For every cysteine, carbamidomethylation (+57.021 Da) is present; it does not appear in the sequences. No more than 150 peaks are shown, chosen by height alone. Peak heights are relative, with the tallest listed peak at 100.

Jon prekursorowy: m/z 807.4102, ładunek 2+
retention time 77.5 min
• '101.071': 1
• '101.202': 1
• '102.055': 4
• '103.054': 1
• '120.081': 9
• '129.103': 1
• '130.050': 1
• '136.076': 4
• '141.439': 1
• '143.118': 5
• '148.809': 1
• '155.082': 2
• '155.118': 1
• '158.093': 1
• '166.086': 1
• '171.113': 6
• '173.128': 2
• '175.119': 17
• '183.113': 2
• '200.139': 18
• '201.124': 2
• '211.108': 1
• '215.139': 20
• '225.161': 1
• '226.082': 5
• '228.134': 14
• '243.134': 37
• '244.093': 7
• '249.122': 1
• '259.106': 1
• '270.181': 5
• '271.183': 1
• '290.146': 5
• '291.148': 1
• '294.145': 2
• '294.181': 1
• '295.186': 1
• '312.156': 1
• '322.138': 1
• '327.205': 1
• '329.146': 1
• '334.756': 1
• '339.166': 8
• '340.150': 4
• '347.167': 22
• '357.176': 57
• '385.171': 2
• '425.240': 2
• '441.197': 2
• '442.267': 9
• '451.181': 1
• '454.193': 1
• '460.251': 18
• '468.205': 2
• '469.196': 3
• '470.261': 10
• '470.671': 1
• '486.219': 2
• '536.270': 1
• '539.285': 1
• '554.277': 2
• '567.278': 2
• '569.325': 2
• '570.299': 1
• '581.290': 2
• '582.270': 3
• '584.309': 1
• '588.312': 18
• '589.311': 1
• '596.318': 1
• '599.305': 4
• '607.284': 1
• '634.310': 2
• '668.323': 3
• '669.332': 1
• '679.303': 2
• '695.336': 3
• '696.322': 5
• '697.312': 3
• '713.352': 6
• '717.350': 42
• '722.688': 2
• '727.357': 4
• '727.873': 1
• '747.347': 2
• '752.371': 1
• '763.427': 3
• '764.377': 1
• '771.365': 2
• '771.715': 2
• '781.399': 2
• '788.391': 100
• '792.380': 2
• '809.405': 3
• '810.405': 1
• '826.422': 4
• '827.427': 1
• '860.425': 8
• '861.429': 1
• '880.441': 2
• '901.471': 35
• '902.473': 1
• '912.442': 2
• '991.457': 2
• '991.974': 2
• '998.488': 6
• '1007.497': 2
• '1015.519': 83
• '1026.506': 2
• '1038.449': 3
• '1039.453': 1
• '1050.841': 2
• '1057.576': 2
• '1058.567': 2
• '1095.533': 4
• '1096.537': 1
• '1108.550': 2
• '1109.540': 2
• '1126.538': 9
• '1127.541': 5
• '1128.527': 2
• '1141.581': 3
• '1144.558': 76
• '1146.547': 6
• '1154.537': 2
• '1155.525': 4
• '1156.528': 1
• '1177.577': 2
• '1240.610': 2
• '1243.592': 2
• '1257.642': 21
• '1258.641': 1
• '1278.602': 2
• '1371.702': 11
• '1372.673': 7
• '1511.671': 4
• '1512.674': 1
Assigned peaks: y1 (175.119); y2 (290.146); y3 (347.167); y4 (460.251); y5 (588.312); y6 (717.350); y7 (788.391); y8 (901.471); y9 (1015.519); y10 (1144.558); y11 (1257.642); y12 (1371.702); b2 (243.134); b3 (357.176); b4 (470.261); b5 (599.305); b6 (713.352); b7 (826.422); b9 (1026.506); y1-NH3 (158.093); y5-H2O (570.299); y7-NH3 (771.365); y9-NH3 (998.488); y10-H2O (1126.538); y11-NH3 (1240.610); b3-H2O (339.166); b3-NH3 (340.150); b5-H2O (581.290); b5-NH3 (582.270); b6-H2O (695.336); b6-NH3 (696.322); b7-NH3 (809.405); b8-NH3 (880.441); a2 (215.139); a4 (442.267); int. LG-CO (143.118); int. LG (171.113); int. NL-CO (200.139); int. EN-H2O (226.082); int. NL (228.134); int. EN (244.093); int. AEQ (329.146); int. ENLE (486.219); imm. Q (101.071); imm. E (102.055); y2 isotope (291.148); y5 isotope (589.311); b7-NH3 isotope (810.405); b7 isotope (827.427); y8 isotope (902.473); y10-H2O isotope (1127.541); y11 isotope (1258.641)
Proposed peptide: LENLENLAEQLGDR (confident)
Molecular formula: C67H112N20O26 | Calculated monoisotopic mass: 1612.8057 Da | Precursor error: +0.1 ppm | Matched intensity: 81% | Cleavages seen: 12 of 13 | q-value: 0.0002 | Source protein: Male fertility factor kl5 (kl-5, Q5LJN5) | Location: 244-257 | Species: Drosophila melanogaster | Measured neutral mass: 1612.806 Da | Residues the ladder does not order: L1-E2

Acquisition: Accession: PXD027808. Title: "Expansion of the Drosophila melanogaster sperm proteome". In terms of species, the sample is from Drosophila melanogaster. Conditions of this sample: strain: w1118; material: sperm from seminal vesicles; time: 7 days old; medium: cornmeal medium. Peptides were produced with trypsin as the protease. Spectra from Q Exactive.